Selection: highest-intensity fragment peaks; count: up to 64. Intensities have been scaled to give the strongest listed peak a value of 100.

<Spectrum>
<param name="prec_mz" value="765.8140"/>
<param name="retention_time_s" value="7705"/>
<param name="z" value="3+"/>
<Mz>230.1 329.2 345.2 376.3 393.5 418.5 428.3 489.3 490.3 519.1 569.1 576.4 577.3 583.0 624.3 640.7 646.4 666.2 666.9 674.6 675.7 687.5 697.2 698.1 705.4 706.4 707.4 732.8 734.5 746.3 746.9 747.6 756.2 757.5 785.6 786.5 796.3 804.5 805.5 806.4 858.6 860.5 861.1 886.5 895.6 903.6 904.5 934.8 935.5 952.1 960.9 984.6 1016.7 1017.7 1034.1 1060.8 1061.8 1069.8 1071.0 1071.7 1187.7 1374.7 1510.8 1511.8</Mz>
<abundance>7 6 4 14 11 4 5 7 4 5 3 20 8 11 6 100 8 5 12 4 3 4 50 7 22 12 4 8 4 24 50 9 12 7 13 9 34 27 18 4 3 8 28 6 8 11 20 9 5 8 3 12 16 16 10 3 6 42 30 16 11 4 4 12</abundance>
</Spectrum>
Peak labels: 376.3 = y1, 489.3 = y2, 576.4 = y3, 705.4 = y4, 804.5 = y5, 903.6 = y6, 1016.7 = y7, 1510.8 = y12, 756.2 = y12 2+, 934.8 = y13 2+, 984.6 = y14 2+, 329.2 = b1, 428.3 = b2, 785.6 = b3, 393.5 = b3 2+, 519.1 = b6 2+, 583.0 = b7 2+, 640.7 = b8 2+, 697.2 = b9 2+, 746.3 = b10 2+, 796.3 = b11 2+, 860.5 = b12 2+, 904.5 = b13 2+, 687.5 = y4-H2O, 886.5 = y6-NH3, 577.3 = y3 M+1, 706.4 = y4 M+1
Match: (tmt)-VVK(tmt)PPGQDLVVESLK(tmt) - 99%
Modifications: a TMT 6/10/11-plex tag on the N-terminus, a TMT 6/10/11-plex tag on K3 and a TMT 6/10/11-plex tag on K15 | Formula: C97[13C]12H186N21[15N]3O28 | Error: +0.9 ppm | Share of listed intensity explained: 55% | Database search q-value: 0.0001 | Organism: Homo sapiens | Order taken from the database: P4-G6

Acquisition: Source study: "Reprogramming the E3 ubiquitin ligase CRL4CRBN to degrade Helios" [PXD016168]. The sample is from Homo sapiens. Proteins were proteolysed with trypsin. Instrument: Orbitrap Fusion Lumos; fragmentation: CID. Fragments were measured at unit resolution, so match them within 0.5 m/z.